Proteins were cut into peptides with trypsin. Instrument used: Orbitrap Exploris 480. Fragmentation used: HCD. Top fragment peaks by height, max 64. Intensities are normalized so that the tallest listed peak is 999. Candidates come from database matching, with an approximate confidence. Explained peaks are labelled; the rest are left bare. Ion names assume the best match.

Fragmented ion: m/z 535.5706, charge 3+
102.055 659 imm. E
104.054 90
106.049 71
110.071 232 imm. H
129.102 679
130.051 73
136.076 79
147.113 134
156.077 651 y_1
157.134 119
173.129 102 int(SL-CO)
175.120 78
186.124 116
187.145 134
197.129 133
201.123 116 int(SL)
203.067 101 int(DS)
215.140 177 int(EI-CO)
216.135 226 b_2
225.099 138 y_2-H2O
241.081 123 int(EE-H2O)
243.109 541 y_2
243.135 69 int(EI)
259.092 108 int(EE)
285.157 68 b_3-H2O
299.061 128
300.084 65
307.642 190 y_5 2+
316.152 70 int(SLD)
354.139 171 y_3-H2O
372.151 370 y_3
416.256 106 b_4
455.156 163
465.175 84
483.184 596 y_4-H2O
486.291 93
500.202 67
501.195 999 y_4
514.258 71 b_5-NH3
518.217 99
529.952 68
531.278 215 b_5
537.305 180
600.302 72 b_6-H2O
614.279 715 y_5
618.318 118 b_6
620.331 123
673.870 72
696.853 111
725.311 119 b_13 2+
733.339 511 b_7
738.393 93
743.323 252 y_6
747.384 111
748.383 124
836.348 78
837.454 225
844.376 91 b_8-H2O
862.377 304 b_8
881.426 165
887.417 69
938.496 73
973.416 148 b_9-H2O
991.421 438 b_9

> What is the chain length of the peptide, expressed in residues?
It has 14 residues.

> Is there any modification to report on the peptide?
No modifications to list.

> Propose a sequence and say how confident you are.
SKSLDSDEEIEESH (confidence 0.99)

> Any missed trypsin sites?
1: after K2.

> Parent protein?
DUF356 domain-containing protein (MMP1473, Q6LX79, Methanococcus maripaludis), residues 113 to 126.

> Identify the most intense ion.
m/z 501.195 represents y_4, namely the last 4 residues (EESH), charge 1+.